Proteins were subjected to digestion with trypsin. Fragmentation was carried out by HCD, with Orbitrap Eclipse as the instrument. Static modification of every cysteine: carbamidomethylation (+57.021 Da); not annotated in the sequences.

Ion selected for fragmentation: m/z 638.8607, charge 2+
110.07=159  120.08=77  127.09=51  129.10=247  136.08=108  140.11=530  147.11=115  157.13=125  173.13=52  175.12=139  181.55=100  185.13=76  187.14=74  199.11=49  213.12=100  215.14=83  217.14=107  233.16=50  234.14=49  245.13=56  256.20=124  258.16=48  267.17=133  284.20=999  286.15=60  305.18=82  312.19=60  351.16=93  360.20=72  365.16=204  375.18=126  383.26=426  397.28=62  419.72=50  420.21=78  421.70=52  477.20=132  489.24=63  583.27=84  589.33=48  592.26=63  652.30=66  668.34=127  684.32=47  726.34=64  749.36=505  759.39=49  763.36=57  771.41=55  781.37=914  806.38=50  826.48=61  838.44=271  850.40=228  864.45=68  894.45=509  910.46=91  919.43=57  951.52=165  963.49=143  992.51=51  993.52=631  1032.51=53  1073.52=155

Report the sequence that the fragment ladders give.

A precursor at m/z 638.8607 with charge 2+ means a neutral mass of 1275.707 Da.

Reading from the C-terminal end, the y series starts at water plus a proton (19.018):
y1 147.11: +128.09 = K
y2 234.14: +87.03 = S
y3 305.18: +71.04 = A
y4 420.21: +115.03 = D
y5 583.27: +163.06 = Y
y6 684.32: +101.05 = T
y7 781.37: +97.05 = P
y8 894.45: +113.08 = L/I
y9 993.52: +99.07 = V
Going from the last y ion to the whole peptide (MH+): 283.19 = an unread stretch

Take a proton (1.007) as the start and read the b series from the N-terminus:
b? 284.20: +283.19 = an unread stretch
b? 383.26: +99.06 = V

What the steps support is <283.19>VLPTYDASK; they leave the rest open. Leu and Ile weigh the same, so both are written L.

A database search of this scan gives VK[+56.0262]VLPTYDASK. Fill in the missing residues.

283.19 = VK[+56.0262] (calculated 283.190)
The whole peptide comes to 1275.707 Da, against 1275.707 measured.

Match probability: 90%
Peaks accounted for: 129.10 -> y1-18; 136.08 -> imm(Y); 147.11 -> y1; 199.11 -> internal-PT; 234.14 -> y2; 256.20 -> a2; 267.17 -> b2-17; 284.20 -> b2; 305.18 -> y3; 312.19 -> internal-LPT; 383.26 -> b3; 397.28 -> internal-K[+56.0262]VL; 420.21 -> y4; 477.20 -> internal-PTYD; 583.27 -> y5; 589.33 -> y10(2+); 684.32 -> y6; 763.36 -> y7-18; 781.37 -> y7; 894.45 -> y8; 993.52 -> y9